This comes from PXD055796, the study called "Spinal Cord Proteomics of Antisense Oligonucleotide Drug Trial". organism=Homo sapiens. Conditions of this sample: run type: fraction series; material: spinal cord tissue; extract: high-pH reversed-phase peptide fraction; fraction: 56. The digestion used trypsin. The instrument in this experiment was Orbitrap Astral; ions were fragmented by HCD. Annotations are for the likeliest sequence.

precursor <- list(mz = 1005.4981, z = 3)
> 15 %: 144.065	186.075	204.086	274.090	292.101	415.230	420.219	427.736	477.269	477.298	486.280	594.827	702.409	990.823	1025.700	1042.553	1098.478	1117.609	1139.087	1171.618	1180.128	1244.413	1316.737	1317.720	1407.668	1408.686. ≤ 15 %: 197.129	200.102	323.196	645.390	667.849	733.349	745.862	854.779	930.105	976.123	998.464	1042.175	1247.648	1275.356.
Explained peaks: no ion series assigned
Peptide call: unknown
Neutral mass: 3013.472 Da